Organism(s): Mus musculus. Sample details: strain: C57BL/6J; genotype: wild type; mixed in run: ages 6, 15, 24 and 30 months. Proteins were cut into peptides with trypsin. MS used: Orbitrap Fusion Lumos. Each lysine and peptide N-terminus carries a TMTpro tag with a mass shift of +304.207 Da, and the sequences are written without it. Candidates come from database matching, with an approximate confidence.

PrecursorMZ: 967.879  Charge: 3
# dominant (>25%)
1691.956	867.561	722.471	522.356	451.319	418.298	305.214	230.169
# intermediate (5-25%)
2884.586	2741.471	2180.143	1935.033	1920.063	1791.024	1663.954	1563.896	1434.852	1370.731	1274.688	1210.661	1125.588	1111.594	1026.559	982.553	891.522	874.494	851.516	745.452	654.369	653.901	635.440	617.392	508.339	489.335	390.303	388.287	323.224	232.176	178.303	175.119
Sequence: LAQQEKQEQVEMESLAK (confidence 99%)
Modifications: only the fixed ones
Formula: C107[13C]21H216N26[15N]6O40S
Monoisotopic mass: 2900.6099 Da
Matched intensity: 65%
Bond coverage: 16 of 16
Protein match: MICOS complex subunit Mic60 (Immt, Q8CAQ8)
Protein positions: 205-221
Neutral mass: 2900.615 Da
Peaks accounted for: 451.319 y1, 522.356 y2, 418.298 b1, 1691.956 b9, 305.214 whole tag, 722.471 y4, 1920.063 b11, 1111.594 y7, 1563.896 b8, 489.335 b2, 982.553 y6, 635.440 y3, 617.392 b3, 874.494 b5, 851.516 y5, 390.303 a1, 653.901 b6²⁺, 1791.024 b10, 745.452 b4, 1210.661 y8, 2180.143 b13, 1125.588 b14-NH3²⁺, 1663.954 a9, 1434.852 b7